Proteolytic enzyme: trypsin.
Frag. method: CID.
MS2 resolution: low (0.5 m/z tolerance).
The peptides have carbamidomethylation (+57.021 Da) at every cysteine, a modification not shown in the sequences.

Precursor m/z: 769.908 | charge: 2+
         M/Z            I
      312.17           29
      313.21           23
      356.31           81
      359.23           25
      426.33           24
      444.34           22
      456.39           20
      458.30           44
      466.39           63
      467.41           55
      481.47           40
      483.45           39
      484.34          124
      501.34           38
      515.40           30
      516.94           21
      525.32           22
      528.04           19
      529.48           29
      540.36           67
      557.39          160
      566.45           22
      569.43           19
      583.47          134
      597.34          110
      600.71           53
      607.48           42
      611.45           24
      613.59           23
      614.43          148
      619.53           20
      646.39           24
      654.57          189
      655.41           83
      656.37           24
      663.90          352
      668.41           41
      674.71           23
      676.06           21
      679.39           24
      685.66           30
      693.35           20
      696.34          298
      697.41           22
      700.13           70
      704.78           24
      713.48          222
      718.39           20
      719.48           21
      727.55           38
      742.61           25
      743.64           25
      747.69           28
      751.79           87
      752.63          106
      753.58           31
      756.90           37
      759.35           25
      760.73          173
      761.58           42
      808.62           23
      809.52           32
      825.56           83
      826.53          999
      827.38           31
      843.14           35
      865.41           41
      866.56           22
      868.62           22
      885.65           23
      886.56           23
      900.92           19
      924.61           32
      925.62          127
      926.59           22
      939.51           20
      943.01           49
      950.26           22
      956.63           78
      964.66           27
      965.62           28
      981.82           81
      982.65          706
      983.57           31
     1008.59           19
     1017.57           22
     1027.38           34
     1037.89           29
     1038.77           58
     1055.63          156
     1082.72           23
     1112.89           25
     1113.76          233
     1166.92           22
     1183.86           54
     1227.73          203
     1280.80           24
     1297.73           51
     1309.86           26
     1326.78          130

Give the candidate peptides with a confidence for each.
1) IVVNMGVGDAVQNSK[Label:13C(6)15N(2)], probability 0.99

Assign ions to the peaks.
826.53 -> y8; 982.65 -> y10; 663.90 -> y13(2+); 1113.76 -> y11; 713.48 -> b7; 1227.73 -> y12; 654.57 -> y6; 557.39 -> b5; 1055.63 -> b11; 614.43 -> b6; 583.47 -> y5; 1326.78 -> y13; 925.62 -> y9; 484.34 -> y4; 597.34 -> b6-NH3; 752.63 -> b8-H2O; 655.41 -> y6 iso1; 356.31 -> y3; 956.63 -> b10; 540.36 -> b5-NH3; 466.39 -> y4-H2O; 1183.86 -> b12; 1297.73 -> b13; 809.52 -> y8-NH3; 827.38 -> y8 iso1; 983.57 -> y10 iso1; 529.48 -> a5; 965.62 -> y10-NH3; 964.66 -> y10-H2O; 426.33 -> b4; 1280.80 -> b13-NH3; 885.65 -> b9; 566.45 -> y5-NH3; 868.62 -> b9-NH3; 926.59 -> y9 iso1; 939.51 -> b10-NH3